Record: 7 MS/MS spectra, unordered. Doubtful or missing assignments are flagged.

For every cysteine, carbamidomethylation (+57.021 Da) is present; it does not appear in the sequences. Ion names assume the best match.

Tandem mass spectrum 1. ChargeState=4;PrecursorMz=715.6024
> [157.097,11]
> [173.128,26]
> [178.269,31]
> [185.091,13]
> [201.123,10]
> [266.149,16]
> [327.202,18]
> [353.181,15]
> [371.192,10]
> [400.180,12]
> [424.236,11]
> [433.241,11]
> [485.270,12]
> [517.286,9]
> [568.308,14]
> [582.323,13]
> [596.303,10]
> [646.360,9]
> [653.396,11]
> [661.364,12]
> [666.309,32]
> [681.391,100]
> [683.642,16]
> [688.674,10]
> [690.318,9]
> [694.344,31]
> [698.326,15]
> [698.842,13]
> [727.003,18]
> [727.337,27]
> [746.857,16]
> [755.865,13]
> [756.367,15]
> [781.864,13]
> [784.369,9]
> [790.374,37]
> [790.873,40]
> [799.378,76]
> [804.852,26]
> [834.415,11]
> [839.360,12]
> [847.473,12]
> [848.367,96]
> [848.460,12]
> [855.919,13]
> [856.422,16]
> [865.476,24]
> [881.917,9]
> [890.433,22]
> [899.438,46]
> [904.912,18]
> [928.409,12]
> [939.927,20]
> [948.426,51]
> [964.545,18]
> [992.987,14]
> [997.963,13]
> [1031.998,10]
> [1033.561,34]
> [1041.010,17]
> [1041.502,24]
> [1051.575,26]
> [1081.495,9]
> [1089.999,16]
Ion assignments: 157.10 = internal-PS-CO | 173.13 = internal-SI-CO | 185.09 = internal-PS | 201.12 = internal-SI | 371.19 = internal-PSVS | 424.24 = b8-H2O++ | 433.24 = b8++ | 485.27 = b4+ | 517.29 = b10-H2O++ | 582.32 = b5+ | 653.40 = a6+ | 681.39 = b6+ | 690.32 = y12++ | 698.84 = y13-H3PO4++ | 727.00 = y20+++ | 727.34 = y20+++ isotope | 755.87 = y14-H3PO4++ | 756.37 = y14-H3PO4++ isotope | 799.38 = y15-H3PO4++ | 804.85 = y14++ | 839.36 = y15-H2O++ | 848.37 = y15++ | 855.92 = y16-H3PO4++ | 856.42 = y16-H3PO4++ isotope | 865.48 = b8+ | 899.44 = y17-H3PO4++ | 904.91 = y16++ | 928.41 = y8+ | 948.43 = y17++ | 964.55 = b9+ | 997.96 = y18++ | 1033.56 = b10-H2O+ | 1041.01 = y20-H3PO4++ | 1041.50 = y20-H3PO4++ isotope | 1051.58 = b10+ | 1081.50 = y20-NH3++ | 1090.00 = y20++
Possible sequences:
- IKNEPVPSVSISNDVNTHNEGS[Phospho]SVKK	0.45
- IKNEPVPSVSISNDVNTHNEGSS[Phospho]VKK	0.40
- IKNEPVPSVSISNDVNT[Phospho]HNEGSSVKK	0.15
The site of the modification is ambiguous.

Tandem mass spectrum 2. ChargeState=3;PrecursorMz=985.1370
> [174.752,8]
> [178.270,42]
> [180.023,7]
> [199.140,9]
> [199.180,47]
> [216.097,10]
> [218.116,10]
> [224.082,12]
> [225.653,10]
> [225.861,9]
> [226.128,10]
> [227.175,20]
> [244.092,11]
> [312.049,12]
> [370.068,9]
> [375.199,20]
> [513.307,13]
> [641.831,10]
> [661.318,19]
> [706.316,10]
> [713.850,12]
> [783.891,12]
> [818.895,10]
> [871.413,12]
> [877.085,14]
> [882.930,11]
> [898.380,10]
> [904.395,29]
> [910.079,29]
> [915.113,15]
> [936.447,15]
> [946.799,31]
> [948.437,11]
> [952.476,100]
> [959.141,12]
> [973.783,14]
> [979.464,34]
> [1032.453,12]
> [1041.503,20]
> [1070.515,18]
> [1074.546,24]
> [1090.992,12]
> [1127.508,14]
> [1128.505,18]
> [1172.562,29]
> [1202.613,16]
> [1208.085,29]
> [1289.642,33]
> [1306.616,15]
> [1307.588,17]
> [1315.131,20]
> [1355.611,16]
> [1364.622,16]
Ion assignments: -
Possible sequences: unknown

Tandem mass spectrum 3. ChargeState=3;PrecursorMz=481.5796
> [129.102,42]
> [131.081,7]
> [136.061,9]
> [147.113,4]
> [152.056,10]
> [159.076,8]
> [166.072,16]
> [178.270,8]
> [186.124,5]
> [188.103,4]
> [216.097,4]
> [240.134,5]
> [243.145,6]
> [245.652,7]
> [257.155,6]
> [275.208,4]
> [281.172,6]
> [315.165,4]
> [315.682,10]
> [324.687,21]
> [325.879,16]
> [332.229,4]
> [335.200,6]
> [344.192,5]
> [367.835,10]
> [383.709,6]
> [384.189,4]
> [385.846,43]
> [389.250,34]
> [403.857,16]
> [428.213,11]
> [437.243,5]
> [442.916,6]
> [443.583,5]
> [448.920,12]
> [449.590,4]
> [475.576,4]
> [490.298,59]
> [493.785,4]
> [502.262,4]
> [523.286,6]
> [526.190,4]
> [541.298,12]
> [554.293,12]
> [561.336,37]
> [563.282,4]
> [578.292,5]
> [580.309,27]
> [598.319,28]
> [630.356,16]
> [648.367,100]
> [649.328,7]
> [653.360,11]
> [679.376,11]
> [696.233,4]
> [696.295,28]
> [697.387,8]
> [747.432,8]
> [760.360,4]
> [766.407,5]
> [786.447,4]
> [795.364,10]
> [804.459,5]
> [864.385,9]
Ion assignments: 129.10 = y1-H2O+ | 131.08 = internal-SA-CO | 147.11 = y1+ | 159.08 = internal-SA | 186.12 = internal-GK | 216.10 = internal-TGG | 240.13 = b2-H2O+ | 243.15 = internal-GGK | 245.65 = y5++ | 275.21 = y2+ | 281.17 = y6++ | 315.17 = internal-GVSA | 315.68 = y7-H2O++ | 324.69 = y7++ | 332.23 = y3+ | 344.19 = internal-TGGK | 389.25 = y4+ | 428.21 = b4-H3PO4+ | 448.92 = p-H3PO4+++ | 475.58 = p-H2O+++ | 490.30 = y5+ | 493.79 = y11-H3PO4++ | 526.19 = b4+ | 541.30 = b5-H3PO4+ | 561.34 = y6+ | 598.32 = b6-H3PO4+ | 630.36 = y7-H2O+ | 648.37 = y7+ | 696.30 = b6+ | 697.39 = b7-H3PO4+ | 747.43 = y8+ | 786.45 = y9-H2O+ | 795.36 = b7+ | 804.46 = y9+ | 864.39 = b8-H2O+
Possible sequences:
- KETS[Phospho]IGVSATGGKK	0.95
- KET[Phospho]SIGVSATGGKK	0.05
The site of the modification is ambiguous.
Modifications: phosphorylation on S4; Order taken from the database: K1-S4

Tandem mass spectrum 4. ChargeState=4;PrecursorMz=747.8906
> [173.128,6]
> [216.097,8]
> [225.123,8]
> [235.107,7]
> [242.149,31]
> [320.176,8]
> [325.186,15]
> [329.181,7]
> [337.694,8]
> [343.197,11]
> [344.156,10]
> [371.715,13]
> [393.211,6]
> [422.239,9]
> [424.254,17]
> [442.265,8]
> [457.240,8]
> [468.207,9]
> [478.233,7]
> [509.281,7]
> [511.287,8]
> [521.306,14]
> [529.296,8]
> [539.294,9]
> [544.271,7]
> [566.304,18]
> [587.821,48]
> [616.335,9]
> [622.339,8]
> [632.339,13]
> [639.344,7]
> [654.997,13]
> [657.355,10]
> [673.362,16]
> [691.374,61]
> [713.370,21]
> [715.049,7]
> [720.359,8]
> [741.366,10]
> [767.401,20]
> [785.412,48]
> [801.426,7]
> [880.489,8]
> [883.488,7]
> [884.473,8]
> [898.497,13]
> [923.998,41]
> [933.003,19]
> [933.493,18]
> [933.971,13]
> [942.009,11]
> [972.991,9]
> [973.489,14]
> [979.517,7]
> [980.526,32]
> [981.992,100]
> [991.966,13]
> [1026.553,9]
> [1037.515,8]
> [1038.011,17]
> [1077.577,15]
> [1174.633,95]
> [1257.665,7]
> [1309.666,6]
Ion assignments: 216.10 = internal-SQ | 225.12 = b2-NH3+ | 242.15 = b2+ | 325.19 = b3-H2O+ | 329.18 = internal-QTV | 343.20 = b3+ | 344.16 = internal-SQQ | 422.24 = internal-PPLN | 424.25 = b4-H2O+ | 442.27 = b4+ | 457.24 = internal-SQQI | 509.28 = y4+ | 511.29 = b5-H2O+ | 521.31 = internal-PPLNV | 529.30 = b5+ | 539.29 = y10++ | 566.30 = y5+ | 587.82 = y11++ | 639.34 = b6-H2O+ | 655.00 = y18+++ | 657.36 = b6+ | 713.37 = y6+ | 767.40 = b7-H2O+ | 785.41 = b7+ | 880.49 = b8-H2O+ | 884.47 = y17-H3PO4++ | 898.50 = b8+ | 933.00 = y18-H3PO4++ | 933.49 = y18-H3PO4++ isotope | 972.99 = y18-H2O++ | 973.49 = y18-H2O++ isotope | 980.53 = y9+ | 981.99 = y18++ | 1026.55 = b9+ | 1037.52 = y19-NH3++ | 1038.01 = y19-NH3++ isotope | 1077.58 = y10+ | 1174.63 = y11+ | 1257.67 = y12-H3PO4+
Possible sequences:
- LQTVSQQIQPPLNVST[Phospho]PPPGIFGPQHK	0.60
- LQTVSQQIQPPLNVS[Phospho]TPPPGIFGPQHK	0.35
The site of the modification is ambiguous.

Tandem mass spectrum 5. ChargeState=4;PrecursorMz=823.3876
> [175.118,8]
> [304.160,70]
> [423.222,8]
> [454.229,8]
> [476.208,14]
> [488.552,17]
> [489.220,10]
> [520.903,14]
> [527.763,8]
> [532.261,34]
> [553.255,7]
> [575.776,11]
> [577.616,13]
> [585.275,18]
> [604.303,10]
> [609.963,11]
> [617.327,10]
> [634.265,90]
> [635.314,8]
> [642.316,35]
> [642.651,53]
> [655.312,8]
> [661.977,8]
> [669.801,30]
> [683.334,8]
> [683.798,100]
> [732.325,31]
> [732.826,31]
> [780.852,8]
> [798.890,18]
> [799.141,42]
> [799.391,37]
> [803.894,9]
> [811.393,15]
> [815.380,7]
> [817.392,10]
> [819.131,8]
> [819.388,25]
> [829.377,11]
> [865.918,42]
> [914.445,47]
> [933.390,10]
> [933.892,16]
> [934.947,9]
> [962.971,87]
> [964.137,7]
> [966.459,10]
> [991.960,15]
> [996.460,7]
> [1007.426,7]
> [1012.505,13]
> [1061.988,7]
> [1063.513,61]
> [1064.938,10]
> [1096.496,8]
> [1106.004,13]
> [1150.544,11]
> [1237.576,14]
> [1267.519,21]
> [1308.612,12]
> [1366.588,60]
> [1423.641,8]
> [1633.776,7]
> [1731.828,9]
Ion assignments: 175.12 = y1+ | 304.16 = y2+ | 423.22 = internal-PPID | 454.23 = b7-H3PO4++ | 476.21 = y4+ | 488.55 = b11+++ | 520.90 = b12+++ | 527.76 = b8-H3PO4++ | 532.26 = y9++ | 553.26 = b13+++ | 575.78 = y10++ | 577.62 = y16+++ | 585.28 = b9-H3PO4++ | 604.30 = y5+ | 609.96 = y17+++ | 617.33 = internal-PPPPID | 634.27 = b9++ | 642.32 = y18+++ | 642.65 = y18+++ isotope | 683.33 = b11-H3PO4++ | 683.80 = b10++ | 732.33 = b11++ | 732.83 = b11++ isotope | 780.85 = b12++ | 798.89 = p-H3PO4++++ | 799.14 = p-H3PO4++++ isotope | 799.39 = p-H3PO4++++ 2nd isotope | 817.39 = y15++ | 819.13 = p-NH3++++ | 819.39 = y7+ | 829.38 = b13++ | 865.92 = y16++ | 914.45 = y17++ | 962.97 = y18++ | 966.46 = y8+ | 991.96 = b16++ | 996.46 = b26+++ | 1012.51 = y19++ | 1061.99 = b18-H2O++ | 1063.51 = y9+ | 1106.00 = b19-NH3++ | 1150.54 = y10+ | 1237.58 = y11+ | 1267.52 = b9+ | 1308.61 = y12+ | 1366.59 = b10+ | 1423.64 = y13+ | 1633.78 = y15+
Possible sequences:
- FNTYRRS[Phospho]FDVPPPPIDASSPFSQKGDER	0.75
- FNT[Phospho]YRRSFDVPPPPIDASSPFSQKGDER	0.20
The site of the modification is ambiguous.

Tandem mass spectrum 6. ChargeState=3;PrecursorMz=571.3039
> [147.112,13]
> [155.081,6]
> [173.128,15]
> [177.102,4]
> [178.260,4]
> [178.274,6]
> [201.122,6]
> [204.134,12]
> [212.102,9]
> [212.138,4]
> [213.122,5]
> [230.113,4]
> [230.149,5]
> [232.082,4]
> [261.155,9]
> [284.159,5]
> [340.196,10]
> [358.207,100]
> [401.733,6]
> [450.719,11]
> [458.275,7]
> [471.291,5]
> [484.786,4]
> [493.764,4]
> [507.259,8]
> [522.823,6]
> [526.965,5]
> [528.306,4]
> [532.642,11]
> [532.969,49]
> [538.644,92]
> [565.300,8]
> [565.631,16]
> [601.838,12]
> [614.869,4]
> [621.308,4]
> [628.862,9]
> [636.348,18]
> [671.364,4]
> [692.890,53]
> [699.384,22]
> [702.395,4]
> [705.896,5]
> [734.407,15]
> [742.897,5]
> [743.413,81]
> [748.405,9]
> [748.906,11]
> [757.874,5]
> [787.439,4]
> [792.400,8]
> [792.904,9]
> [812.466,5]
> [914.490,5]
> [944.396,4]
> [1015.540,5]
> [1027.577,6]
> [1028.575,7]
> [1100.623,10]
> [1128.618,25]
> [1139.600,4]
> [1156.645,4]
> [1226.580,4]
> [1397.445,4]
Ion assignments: 147.11 = y1+ | 155.08 = internal-PG | 204.13 = y2+ | 212.10 = internal-PGG | 212.14 = b2-H2O+ | 213.12 = b2-NH3+ | 230.15 = b2+ | 261.16 = y3+ | 340.20 = y4-H2O+ | 358.21 = y4+ | 401.73 = b7-H3PO4++ | 450.72 = b7++ | 458.28 = b8-H3PO4++ | 471.29 = y5+ | 484.79 = y9++ | 507.26 = b8++ | 528.31 = y10++ | 538.64 = p-H3PO4+++ | 565.30 = p-H2O+++ | 565.63 = p-NH3+++ | 601.84 = y11++ | 621.31 = b10++ | 628.86 = b11-H3PO4++ | 636.35 = y12-H3PO4++ | 692.89 = y13-H3PO4++ | 699.38 = y7+ | 705.90 = b13-H3PO4++ | 734.41 = b14-H3PO4++ | 743.41 = y14-H3PO4++ | 792.40 = y14++ | 792.90 = y14++ isotope | 812.47 = y8+
Possible sequences:
- KTLS[Phospho]FSRIPMIPGGK	0.98
Modifications: phosphorylation on S4; Order taken from the database: L3-S4, P9-M10

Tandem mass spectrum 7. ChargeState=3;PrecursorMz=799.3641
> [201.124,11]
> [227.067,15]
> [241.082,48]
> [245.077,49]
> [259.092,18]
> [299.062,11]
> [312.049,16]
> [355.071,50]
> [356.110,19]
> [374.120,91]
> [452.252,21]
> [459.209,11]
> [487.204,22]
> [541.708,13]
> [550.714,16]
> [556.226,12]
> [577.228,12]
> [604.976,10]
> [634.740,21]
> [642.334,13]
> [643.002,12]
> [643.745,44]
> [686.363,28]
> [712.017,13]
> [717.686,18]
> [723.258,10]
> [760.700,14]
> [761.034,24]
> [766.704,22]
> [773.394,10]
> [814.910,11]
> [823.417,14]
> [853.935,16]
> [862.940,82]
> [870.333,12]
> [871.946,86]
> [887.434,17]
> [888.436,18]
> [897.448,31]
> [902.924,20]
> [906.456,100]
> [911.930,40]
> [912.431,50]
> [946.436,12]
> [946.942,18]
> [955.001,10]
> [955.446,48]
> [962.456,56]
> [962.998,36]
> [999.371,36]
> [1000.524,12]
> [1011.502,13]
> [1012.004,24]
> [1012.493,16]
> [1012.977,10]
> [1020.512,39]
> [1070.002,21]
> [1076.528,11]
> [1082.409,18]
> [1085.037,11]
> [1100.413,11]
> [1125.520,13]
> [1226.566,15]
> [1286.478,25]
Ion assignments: 201.12 = internal-LS | 227.07 = internal-ED-H2O | 241.08 = b2-H2O+ | 245.08 = internal-ED | 259.09 = b2+ | 356.11 = b3-H2O+ | 374.12 = b3+ | 452.25 = y4+ | 459.21 = a4+ | 487.20 = b4+ | 556.23 = b5-H3PO4+ | 686.36 = y6+ | 766.70 = p-H3PO4+++ | 814.91 = y15-NH3++ | 823.42 = y15++ | 862.94 = y16-H2O++ | 871.95 = y16++ | 887.43 = y8+ | 888.44 = y8+ isotope | 906.46 = y17-H3PO4++ | 946.44 = y17-H2O++ | 946.94 = y17-H2O++ isotope | 955.45 = y17++ | 963.00 = y18-H3PO4++ | 1000.52 = y9+ | 1020.51 = y19-H3PO4++ | 1085.04 = y20-H3PO4++
Possible sequences:
- [Acetyl]-SEDLS[Phospho]PTSSRVDLSNPHGFTK	0.65
- [Acetyl]-SEDLSPTSS[Phospho]RVDLSNPHGFTK	0.15
- [Acetyl]-SEDLSPTS[Phospho]SRVDLSNPHGFTK	0.10
- [Acetyl]-SEDLSPT[Phospho]SSRVDLSNPHGFTK	0.05
The site of the modification is ambiguous.

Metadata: Species listed for the study: Saccharomyces cerevisiae and Homo sapiens. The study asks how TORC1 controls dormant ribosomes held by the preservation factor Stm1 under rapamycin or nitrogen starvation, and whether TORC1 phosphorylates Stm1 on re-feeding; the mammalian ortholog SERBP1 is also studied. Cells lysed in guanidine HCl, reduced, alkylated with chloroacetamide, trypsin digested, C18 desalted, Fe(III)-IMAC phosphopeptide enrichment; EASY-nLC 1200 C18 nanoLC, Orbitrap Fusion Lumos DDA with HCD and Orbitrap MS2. Instrument for these spectra: Orbitrap Fusion Lumos.